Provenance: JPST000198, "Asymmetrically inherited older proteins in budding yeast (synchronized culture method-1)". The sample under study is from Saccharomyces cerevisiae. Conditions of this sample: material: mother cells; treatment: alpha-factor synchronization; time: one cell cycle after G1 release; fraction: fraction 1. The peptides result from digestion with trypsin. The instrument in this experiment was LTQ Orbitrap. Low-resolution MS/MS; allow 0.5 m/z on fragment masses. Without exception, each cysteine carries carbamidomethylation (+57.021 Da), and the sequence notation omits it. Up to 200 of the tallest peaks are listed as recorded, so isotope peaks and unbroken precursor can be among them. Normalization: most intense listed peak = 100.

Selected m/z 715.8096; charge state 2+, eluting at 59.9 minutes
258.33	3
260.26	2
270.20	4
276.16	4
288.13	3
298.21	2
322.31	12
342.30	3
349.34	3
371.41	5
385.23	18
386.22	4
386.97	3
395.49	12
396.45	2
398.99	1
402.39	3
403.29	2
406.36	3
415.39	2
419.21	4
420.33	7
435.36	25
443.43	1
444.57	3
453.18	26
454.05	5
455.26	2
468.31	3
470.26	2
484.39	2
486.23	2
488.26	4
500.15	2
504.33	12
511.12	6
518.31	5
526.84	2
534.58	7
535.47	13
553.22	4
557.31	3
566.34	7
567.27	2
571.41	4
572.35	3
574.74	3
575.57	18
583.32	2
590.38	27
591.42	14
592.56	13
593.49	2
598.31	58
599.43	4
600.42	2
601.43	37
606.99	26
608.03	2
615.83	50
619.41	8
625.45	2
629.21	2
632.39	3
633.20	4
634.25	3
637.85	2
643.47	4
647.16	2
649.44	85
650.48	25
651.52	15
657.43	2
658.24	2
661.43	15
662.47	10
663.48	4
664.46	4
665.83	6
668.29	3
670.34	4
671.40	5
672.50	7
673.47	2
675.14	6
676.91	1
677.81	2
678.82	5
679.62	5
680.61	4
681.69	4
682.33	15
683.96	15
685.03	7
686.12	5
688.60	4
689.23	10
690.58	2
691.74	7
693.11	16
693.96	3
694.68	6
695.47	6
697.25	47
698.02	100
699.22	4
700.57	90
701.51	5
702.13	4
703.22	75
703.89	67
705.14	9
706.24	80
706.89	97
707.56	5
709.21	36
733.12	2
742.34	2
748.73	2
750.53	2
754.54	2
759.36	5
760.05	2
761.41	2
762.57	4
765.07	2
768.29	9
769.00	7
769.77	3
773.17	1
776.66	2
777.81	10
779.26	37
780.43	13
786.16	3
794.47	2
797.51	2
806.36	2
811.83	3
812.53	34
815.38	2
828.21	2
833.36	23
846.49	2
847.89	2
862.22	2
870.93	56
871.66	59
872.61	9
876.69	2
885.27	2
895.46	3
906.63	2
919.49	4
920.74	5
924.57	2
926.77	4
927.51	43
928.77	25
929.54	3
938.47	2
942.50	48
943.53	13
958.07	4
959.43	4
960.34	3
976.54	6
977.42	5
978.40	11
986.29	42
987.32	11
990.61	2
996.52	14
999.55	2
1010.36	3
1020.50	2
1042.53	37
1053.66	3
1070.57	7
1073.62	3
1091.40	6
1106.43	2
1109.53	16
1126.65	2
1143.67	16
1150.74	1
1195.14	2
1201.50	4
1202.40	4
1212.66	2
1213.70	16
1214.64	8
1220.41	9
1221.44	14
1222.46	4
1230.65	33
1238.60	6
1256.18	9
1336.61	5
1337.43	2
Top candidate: AESTDDVDYIM[Oxidation]R
Confidence: 99%
Modifications: oxidation on M11 | Calculated monoisotopic mass: 1429.6031 Da | Explained intensity: 24% | Backbone bonds with an ion: 8 of 11 | Protein match: Carbamoyl phosphate synthase arginine-specific large chain (CPA2, P03965) | Species: Saccharomyces cerevisiae | Measured neutral mass: 1429.605 Da
Annotation: [(706.89, "p-18^2+"), (598.31, "y4"), (615.83, "y10^2+"), (927.51, "y7"), (1042.53, "y8"), (812.53, "y6"), (1230.65, "y10"), (606.99, "y10-18^2+"), (435.36, "y3"), (833.36, "b8"), (1109.53, "b10"), (1143.67, "y9"), (996.52, "b9"), (504.33, "b5"), (322.31, "y2"), (978.40, "b9-18"), (619.41, "b6"), (1238.60, "b11-18"), (599.43, "y4 isotope"), (270.20, "b3-18"), (288.13, "b3"), (794.47, "y6-18"), (260.26, "a3"), (486.23, "b5-18"), (815.38, "b8-18")]